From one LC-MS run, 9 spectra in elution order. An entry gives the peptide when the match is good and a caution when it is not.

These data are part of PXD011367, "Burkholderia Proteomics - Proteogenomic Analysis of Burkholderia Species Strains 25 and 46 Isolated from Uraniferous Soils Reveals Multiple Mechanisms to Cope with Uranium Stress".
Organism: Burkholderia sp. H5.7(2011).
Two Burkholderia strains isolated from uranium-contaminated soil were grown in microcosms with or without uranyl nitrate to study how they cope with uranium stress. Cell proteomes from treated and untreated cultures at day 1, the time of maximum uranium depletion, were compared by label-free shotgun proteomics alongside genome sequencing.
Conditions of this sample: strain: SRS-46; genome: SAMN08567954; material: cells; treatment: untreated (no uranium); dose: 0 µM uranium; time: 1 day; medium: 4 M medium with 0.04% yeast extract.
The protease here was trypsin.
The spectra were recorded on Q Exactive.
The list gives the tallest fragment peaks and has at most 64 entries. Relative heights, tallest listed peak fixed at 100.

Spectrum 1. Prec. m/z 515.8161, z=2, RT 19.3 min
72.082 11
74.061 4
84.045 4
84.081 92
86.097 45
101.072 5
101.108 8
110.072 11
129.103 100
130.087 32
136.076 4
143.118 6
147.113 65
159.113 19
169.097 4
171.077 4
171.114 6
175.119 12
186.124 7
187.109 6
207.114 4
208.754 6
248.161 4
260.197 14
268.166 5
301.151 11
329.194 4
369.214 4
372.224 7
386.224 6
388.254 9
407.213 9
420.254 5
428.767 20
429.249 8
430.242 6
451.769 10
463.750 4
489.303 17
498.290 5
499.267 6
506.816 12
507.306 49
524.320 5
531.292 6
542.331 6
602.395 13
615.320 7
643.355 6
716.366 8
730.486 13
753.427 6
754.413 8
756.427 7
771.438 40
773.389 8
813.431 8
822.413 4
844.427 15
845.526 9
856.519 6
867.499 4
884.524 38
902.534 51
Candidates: {"KGDKITGAIK": "99%"}
Explained peaks: 147.113 is y1, 260.197 is y2, 388.254 is y4, 489.303 is y5, 602.395 is y6, 730.486 is y7, 845.526 is y8, 902.534 is y9, 451.769 is y9^2, 186.124 is b2, 301.151 is b3, 429.249 is b4, 542.331 is b5, 771.438 is b8, 386.224 is b8^2, 884.524 is b9, 129.103 is y1-H2O, 130.087 is y1-NH3, 169.097 is b2-NH3, 524.320 is b5-H2O, 753.427 is b8-H2O, 754.413 is b8-NH3, 867.499 is b9-NH3, 101.108 is a1, 506.816 is p-H2O^2, 507.306 is p-NH3^2, 74.061 is Imm-T, 84.081 is Imm-K-NH3, 86.097 is Imm-L/I

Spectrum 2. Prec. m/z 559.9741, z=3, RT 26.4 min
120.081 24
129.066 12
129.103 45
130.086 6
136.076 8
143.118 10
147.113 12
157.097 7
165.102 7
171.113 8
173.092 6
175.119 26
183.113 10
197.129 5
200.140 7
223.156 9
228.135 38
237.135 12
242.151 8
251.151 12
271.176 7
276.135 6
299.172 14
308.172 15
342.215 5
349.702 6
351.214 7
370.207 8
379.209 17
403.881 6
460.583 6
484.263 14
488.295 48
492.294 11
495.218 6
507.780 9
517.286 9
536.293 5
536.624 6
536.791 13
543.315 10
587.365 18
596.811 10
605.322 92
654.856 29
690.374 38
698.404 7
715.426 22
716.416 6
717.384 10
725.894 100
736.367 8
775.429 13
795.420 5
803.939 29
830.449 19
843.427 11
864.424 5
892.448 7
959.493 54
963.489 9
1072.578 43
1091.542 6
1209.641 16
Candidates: {"AGVAAVHLEDQVGQKR": "99%"}
Explained peaks: 175.119 is y1, 488.295 is y4, 587.365 is y5, 715.426 is y6, 830.449 is y7, 959.493 is y8, 1072.578 is y9, 536.791 is y9^2, 1209.641 is y10, 605.322 is y10^2, 654.856 is y11^2, 690.374 is y12^2, 725.894 is y13^2, 484.263 is y13^3, 775.429 is y14^2, 517.286 is y14^3, 803.939 is y15^2, 536.293 is y15^3, 129.066 is b2, 228.135 is b3, 299.172 is b4, 370.207 is b5, 963.489 is b10, 1091.542 is b11, 349.702 is y6-NH3^2, 596.811 is y10-NH3^2, 717.384 is y13-NH3^2, 795.420 is y15-NH3^2, 200.140 is a3, 271.176 is a4, 342.215 is a5, 129.103 is internal GV-CO, 143.118 is internal VA-CO, 157.097 is internal GV, 171.113 is internal VA, 223.156 is internal HL-CO, 237.135 is internal VH, 242.151 is internal VAA, 251.151 is internal HL, 308.172 is internal AVH, 379.209 is internal AAVH, 495.218 is internal HLED, 536.624 is y15^3 13C

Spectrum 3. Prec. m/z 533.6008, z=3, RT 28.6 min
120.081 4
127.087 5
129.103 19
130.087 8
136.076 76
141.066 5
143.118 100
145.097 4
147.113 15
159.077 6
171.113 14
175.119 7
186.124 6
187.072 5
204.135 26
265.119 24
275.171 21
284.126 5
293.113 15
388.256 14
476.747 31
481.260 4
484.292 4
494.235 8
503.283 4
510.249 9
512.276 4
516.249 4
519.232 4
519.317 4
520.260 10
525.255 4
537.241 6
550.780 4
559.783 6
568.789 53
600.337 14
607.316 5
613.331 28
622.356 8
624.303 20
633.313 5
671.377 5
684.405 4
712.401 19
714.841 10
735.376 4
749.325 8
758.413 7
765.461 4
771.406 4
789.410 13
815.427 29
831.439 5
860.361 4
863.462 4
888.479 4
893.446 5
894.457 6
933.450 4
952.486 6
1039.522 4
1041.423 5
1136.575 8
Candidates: {"GLYEPSHGSAPDIAGK": "99%"}
Explained peaks: 147.113 is y1, 204.135 is y2, 275.171 is y3, 388.256 is y4, 503.283 is y5, 600.337 is y6, 671.377 is y7, 758.413 is y8, 815.427 is y9, 952.486 is y10, 476.747 is y10^2, 1039.522 is y11, 520.260 is y11^2, 1136.575 is y12, 568.789 is y12^2, 633.313 is y13^2, 714.841 is y14^2, 171.113 is b2, 129.103 is y1-H2O, 130.087 is y1-NH3, 186.124 is y2-H2O, 559.783 is y12-H2O^2, 624.303 is y13-H2O^2, 143.118 is a2, 141.066 is internal SA-H2O, 159.077 is internal SA, 265.119 is internal YE-CO, 284.126 is internal APD, 293.113 is internal YE, 537.241 is internal PSHGSA, 136.076 is Imm-Y
Likely co-fragmented peptide: RVEVEVVGTQEVQK, charge 3, m/z 533.96; its peaks: 484.292 is b4, 613.331 is b5, 712.401 is b6, 789.410 is y7, 888.479 is y8

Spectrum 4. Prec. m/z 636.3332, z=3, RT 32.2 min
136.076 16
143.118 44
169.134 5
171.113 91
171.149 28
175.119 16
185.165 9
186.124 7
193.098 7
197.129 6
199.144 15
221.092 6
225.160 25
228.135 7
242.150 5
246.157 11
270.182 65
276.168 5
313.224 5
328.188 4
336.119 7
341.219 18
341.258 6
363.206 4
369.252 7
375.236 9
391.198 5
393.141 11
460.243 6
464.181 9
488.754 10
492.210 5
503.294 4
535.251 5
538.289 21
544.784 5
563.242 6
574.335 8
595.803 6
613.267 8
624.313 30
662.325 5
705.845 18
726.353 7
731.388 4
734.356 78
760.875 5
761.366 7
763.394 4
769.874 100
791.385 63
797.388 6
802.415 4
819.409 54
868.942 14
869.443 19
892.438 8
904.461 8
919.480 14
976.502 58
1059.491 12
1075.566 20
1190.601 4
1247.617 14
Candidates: {"VAVVAGYGDVGKGC[Carbamidomethyl]AQSLR": "99%"}
Explained peaks: 175.119 is y1, 375.236 is y3, 503.294 is y4, 574.335 is y5, 734.356 is y6, 791.385 is y7, 919.480 is y8, 460.243 is y8^2, 976.502 is y9, 488.754 is y9^2, 1075.566 is y10, 538.289 is y10^2, 1190.601 is y11, 595.803 is y11^2, 1247.617 is y12, 624.313 is y12^2, 705.845 is y13^2, 769.874 is y15^2, 819.409 is y16^2, 868.942 is y17^2, 904.461 is y18^2, 171.113 is b2, 270.182 is b3, 369.252 is b4, 760.875 is y15-H2O^2, 761.366 is y15-NH3^2, 143.118 is a2, 341.258 is a4, 171.149 is internal VV-CO, 186.124 is internal GK, 193.098 is internal GY-CO, 199.144 is internal VV, 221.092 is internal GY, 228.135 is internal VAG, 336.119 is internal YGD, 341.219 is internal AVVA, 391.198 is internal VAGY, 393.141 is internal GYGD, 136.076 is Imm-Y, 869.443 is y17^2 13C

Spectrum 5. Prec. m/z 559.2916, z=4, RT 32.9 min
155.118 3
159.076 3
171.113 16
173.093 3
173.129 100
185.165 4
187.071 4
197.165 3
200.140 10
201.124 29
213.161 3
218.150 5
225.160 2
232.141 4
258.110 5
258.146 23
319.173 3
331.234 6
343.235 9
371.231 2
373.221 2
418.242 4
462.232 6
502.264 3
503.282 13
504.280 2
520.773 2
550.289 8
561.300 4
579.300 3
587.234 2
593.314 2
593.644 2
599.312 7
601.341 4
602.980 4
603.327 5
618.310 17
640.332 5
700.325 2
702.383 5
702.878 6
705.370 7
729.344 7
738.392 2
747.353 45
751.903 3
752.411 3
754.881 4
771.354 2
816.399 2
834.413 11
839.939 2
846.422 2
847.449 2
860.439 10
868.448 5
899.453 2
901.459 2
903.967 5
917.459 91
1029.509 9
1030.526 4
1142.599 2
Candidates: {"VAAGEAGGITQHIGAYHVETPR": "90%"}
Explained peaks: 373.221 is y3, 502.264 is y4, 738.392 is y6, 901.459 is y7, 1029.509 is y9, 1142.599 is y10, 640.332 is y11^2, 754.881 is y13^2, 839.939 is y15^2, 868.448 is y16^2, 579.300 is y16^3, 903.967 is y17^2, 602.980 is y17^3, 171.113 is b2, 603.327 is b13^2, 1030.526 is b21^2
Likely co-fragmented peptide: SLGIEDGDLAK, charge 2, m/z 559.29; its peaks: 201.124 is b2, 218.150 is y2, 258.146 is b3, 331.234 is y3, 371.231 is b4, 503.282 is y5, 618.310 is y6, 747.353 is y7, 860.439 is y8, 917.459 is y9

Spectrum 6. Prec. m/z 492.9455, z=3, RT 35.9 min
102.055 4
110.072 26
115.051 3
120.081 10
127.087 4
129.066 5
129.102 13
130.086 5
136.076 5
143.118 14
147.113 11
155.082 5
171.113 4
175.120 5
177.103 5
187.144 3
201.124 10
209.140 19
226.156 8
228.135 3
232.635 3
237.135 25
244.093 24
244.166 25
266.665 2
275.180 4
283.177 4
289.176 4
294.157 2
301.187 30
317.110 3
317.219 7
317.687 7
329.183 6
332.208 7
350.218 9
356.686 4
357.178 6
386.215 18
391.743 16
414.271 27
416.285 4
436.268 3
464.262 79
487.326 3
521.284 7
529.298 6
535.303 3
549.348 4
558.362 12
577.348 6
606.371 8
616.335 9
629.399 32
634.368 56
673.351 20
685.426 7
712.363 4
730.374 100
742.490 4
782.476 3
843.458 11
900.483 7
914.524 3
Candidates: {"HVINIGIGGSDLGPK": "99%"}
Explained peaks: 147.113 is y1, 244.166 is y2, 301.187 is y3, 414.271 is y4, 529.298 is y5, 616.335 is y6, 673.351 is y7, 730.374 is y8, 843.458 is y9, 900.483 is y10, 237.135 is b2, 350.218 is b3, 464.262 is b4, 232.635 is b4^2, 577.348 is b5, 289.176 is b5^2, 634.368 is b6, 317.687 is b6^2, 129.102 is y1-H2O, 130.086 is y1-NH3, 226.156 is y2-H2O, 283.177 is y3-H2O, 712.363 is y8-H2O, 356.686 is y8-H2O^2, 357.178 is y8-NH3^2, 332.208 is b3-H2O, 209.140 is a2, 436.268 is a4, 549.348 is a5, 606.371 is a6, 115.051 is internal GG, 127.087 is internal GP-CO, 143.118 is internal IG-CO, 155.082 is internal GP, 171.113 is internal IG, 228.135 is internal IN, 317.110 is internal GGSD, 110.072 is Imm-H
Likely co-fragmented peptide: AGDIAAAVGLK, charge 2, m/z 493.29; its peaks: 129.066 is b2, 244.093 is b3, 317.219 is y3, 416.285 is y4, 487.326 is y5, 558.362 is y6, 629.399 is y7

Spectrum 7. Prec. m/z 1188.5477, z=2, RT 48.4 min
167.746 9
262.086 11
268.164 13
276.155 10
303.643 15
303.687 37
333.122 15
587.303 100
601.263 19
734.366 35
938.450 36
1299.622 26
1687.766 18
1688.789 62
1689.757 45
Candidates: {"ATIANM[Oxidation]APEYGATMGFFPVDEK": "60%", "other": "40%"}
Explained peaks: 276.155 is y2, 587.303 is y5, 734.366 is y6, 938.450 is y8, 1687.766 is y15, 268.164 is b3-H2O, 601.263 is b6-NH3, 262.086 is internal NM[Oxidation], 333.122 is internal ANM[Oxidation]

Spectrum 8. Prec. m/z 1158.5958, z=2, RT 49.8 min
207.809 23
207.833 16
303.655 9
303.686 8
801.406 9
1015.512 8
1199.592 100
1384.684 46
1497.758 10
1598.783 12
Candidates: {"DVGLGYLTLGQPSPTLSGGEAQR": "60%", "other": "40%"}
Explained peaks: 1015.512 is y10, 1199.592 is y12, 1384.684 is y14, 1497.758 is y15, 1598.783 is y16, 801.406 is b8-H2O

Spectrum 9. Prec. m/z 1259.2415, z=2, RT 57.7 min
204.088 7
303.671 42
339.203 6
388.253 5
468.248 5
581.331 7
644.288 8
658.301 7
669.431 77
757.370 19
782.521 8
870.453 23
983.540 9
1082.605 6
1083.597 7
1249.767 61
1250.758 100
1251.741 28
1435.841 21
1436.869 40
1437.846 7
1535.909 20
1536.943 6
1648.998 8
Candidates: {"LGVSGEDVLLVSVPGALEIPLALQK": "90%"}
Explained peaks: 388.253 is y3, 669.431 is y6, 782.521 is y7, 1249.767 is y12, 1435.841 is y14, 658.301 is b7, 757.370 is b8, 870.453 is b9, 983.540 is b10, 1082.605 is b11, 339.203 is b4-H2O, 581.331 is internal PGALEI